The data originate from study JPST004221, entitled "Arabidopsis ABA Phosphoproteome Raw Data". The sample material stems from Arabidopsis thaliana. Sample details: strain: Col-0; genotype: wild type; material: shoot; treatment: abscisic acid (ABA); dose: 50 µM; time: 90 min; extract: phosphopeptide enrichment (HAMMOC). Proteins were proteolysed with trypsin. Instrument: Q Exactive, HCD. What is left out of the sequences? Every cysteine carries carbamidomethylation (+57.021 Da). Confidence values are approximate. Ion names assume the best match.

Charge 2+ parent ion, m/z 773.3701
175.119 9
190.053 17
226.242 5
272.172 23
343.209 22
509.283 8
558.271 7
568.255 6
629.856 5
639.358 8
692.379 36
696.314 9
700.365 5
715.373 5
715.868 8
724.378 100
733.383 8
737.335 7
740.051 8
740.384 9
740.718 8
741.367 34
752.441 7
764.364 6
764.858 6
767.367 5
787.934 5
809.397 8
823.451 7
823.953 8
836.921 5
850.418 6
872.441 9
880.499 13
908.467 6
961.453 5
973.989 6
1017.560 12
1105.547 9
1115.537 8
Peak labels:
| m/z | ion |
|---|---|
| 724.378 | parent-H3PO4²⁺ |
| 741.367 | parent-CH4SO²⁺ |
| 343.209 | y3 |
| 190.053 | b1 |
| 880.499 | y8-H3PO4 |
| 1017.560 | y9-H3PO4 |
| 1105.547 | b9-H3PO4 |
| 175.119 | y1 |
| 696.314 | b5 |
| 809.397 | b6 |
| 639.358 | y6-H3PO4 |
| 1115.537 | y9 |
| 509.283 | y9-H3PO4²⁺ |
| 752.441 | y7-H3PO4 |
| 558.271 | y9²⁺ |
| 737.335 | y6 |
| 764.858 | parent-NH3²⁺ |
| 908.467 | b7 |
| 850.418 | y7 |
| 568.255 | b4 |
| 764.364 | parent-H2O²⁺ |
| 629.856 | y11-H3PO4²⁺ |
| 961.453 | y8-NH3 |
Interpretation: [Acetyl]-M[Oxidation]LQHQIVQS[Phospho]PAR
Conf.: 0.99
Modifications: acetylation on the N-terminus, oxidation on M1 and phosphorylation on S9 | Calculated monoisotopic mass: 1544.7171 Da | Explained intensity: 66% | Protein match: Mediator of RNA polymerase II transcription subunit 4 (MED4, Q9LZ00) | Species: Arabidopsis thaliana | Measured neutral mass: 1544.726 Da | Order not fixed by the main ion series: L2-Q3, Q8-S9, P10-A11